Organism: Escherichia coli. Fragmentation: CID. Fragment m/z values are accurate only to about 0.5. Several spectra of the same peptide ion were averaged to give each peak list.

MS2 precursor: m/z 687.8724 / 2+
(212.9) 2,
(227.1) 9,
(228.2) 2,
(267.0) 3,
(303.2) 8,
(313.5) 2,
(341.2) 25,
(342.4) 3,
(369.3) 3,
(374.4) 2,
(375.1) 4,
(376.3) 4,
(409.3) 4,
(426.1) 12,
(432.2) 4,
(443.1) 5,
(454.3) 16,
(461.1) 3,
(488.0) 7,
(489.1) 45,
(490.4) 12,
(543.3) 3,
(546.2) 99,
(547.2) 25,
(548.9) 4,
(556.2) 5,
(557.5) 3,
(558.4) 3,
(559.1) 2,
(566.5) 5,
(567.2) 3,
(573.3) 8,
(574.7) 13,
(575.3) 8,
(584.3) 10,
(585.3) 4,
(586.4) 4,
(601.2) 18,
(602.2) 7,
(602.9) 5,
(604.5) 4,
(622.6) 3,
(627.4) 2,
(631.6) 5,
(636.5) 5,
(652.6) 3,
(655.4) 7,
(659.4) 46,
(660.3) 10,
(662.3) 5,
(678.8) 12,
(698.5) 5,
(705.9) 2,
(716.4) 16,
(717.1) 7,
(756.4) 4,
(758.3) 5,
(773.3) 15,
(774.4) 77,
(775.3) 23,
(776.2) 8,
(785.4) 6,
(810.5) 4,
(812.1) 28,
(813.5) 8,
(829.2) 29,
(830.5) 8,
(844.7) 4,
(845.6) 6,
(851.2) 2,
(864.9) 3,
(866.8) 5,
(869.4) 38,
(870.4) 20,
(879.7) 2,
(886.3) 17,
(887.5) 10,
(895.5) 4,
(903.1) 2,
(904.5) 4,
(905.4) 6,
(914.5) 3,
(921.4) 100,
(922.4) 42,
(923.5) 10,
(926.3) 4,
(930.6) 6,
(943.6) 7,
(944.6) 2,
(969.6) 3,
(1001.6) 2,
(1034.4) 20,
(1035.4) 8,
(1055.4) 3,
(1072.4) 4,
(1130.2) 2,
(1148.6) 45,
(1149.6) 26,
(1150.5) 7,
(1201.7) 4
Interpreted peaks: 303.2: y2 +QR, 432.2: y3 +E, 489.1: y4 +G, 546.2: y5 +G, 659.4: y6 +L, 774.4: y7 +D, 921.4: y8 +F, 1034.4: y9 +L, 1148.6: y10 +N, 574.7: y10^2, 227.1: b2 +II, 341.2: b3 +N, 454.3: b4 +L, 601.2: b5 +F, 716.4: b6 +D, 829.2: b7 +L, 886.3: b8 +G, 943.6: b9 +G, 1072.4: b10 +E, 756.4: y7-H2O, 584.3: b5-NH3, 869.4: b8-NH3, 573.3: a5, 678.8: prec-H2O^2, 547.2: y5+i, 585.3: b5-NH3+i, 602.2: b5+i, 660.3: y6+i, 775.3: y7+i, 870.4: b8-NH3+i, 922.4: y8+i, 944.6: b9+i, 1035.4: y9+i, 1149.6: y10+i
Candidate: IINLFDLGGEQR 99%
Formula: C61H99N17O19
Share of listed intensity explained: 71%
Bond coverage: 9 of 11
Protein: Adenine phosphoribosyltransferase (apt, P69503)
Residues: 155-166
Species: Escherichia coli